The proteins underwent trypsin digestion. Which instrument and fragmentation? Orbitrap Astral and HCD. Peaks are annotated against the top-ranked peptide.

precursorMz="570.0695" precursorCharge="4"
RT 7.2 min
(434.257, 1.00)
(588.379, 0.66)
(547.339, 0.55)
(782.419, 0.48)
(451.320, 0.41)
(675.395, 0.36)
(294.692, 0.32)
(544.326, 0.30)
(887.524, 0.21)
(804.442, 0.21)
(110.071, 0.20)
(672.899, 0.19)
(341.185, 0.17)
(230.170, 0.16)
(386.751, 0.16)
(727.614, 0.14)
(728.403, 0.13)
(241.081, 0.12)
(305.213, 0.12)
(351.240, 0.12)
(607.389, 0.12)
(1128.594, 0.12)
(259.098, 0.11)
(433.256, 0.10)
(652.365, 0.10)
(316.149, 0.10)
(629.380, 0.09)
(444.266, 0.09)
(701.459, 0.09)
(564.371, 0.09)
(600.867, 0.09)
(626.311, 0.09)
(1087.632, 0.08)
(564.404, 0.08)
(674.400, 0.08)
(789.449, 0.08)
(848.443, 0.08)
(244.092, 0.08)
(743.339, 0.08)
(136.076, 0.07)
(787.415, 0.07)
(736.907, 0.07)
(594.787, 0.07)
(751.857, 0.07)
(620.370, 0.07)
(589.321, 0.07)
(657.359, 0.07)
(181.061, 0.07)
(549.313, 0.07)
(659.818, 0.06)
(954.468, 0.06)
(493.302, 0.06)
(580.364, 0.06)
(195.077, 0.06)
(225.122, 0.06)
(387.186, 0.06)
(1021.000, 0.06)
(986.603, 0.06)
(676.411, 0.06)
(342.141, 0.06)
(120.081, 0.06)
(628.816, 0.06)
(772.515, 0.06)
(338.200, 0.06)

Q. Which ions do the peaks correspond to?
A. 110.071 [immonium H], 294.692 [y2²⁺], 305.213 [intact tag], 316.149 [int. TVD], 351.240 [y3²⁺], 386.751 [y4²⁺], 387.186 [int. ESGL], 434.257 [b1], 444.266 [y5²⁺], 451.320 [y1], 544.326 [y7²⁺], 547.339 [b2], 588.379 [y2], 600.867 [y8²⁺], 620.370 [y9-H2O²⁺], 629.380 [y9²⁺], 672.899 [y10²⁺], 675.395 [b3], 701.459 [y3], 728.403 [y11-H2O²⁺], 772.515 [y4], 787.415 [b4-NH3], 804.442 [b4], 887.524 [y5], 986.603 [y6], 1087.632 [y7]

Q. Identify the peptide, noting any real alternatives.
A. {"[TMTpro]-ELQEESGLTVDALHK[TMTpro]": "99%"}

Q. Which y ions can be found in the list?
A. y1, y2, y3, y4, y5, y6, y7, y8, y9 and y10.

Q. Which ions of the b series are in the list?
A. b1, b2, b3 and b4.

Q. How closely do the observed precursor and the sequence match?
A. Referenced to the computed m/z of 570.0700, the error is -0.9 ppm.